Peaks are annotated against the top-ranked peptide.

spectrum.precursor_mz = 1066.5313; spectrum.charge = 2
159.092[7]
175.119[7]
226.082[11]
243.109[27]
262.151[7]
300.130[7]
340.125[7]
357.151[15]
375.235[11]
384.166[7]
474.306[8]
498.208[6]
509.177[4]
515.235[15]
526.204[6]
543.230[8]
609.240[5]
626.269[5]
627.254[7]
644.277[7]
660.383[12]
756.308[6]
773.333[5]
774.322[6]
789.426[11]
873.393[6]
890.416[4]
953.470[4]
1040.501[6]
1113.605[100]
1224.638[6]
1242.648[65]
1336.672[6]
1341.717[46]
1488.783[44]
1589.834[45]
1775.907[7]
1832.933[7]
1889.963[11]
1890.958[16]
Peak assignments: 1113.61 y9, 1242.65 y10, 1341.72 y11, 1589.83 y13, 1488.78 y12, 243.11 b2, 1890.96 y16+i, 357.15 b4, 515.24 a5, 660.38 y5, 1889.96 y16, 375.24 y3, 226.08 b2-NH3, 789.43 y6, 474.31 y4, 543.23 b5, 1775.91 y14, 644.28 b6, 159.09 immonium W, 627.25 b6-NH3, 340.13 b4-NH3, 262.15 y2, 1832.93 y15, 300.13 b3, 175.12 y1, 774.32 b7-NH3, 873.39 b8-NH3, 526.20 b5-NH3, 1224.64 y10-H2O, 773.33 b7-H2O, 626.27 b6-H2O, 890.42 b8
Match: NQGGWTFVEPNIEWVLSR
Probability correct: 99%
Also possible: none in contention
PTMs: none | Elemental formula: C98H142N26O28 | Explained intensity: 92% | Bonds covered: 14 of 17 | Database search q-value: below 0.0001 | Protein match: 2-oxoglutarate dehydrogenase E1 component (Pden_0555, A1AZH3) | Position in protein: 928-945 | Protein's organism: Paracoccus denitrificans | Precursor neutral mass: 2131.048 Da

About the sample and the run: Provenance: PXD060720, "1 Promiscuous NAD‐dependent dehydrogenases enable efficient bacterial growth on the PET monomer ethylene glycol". The biological material was derived from Paracoccus denitrificans SD1. The sample: material: cells. Proteins were cut into peptides with trypsin. Acquisition: HCD on Orbitrap Exploris 480.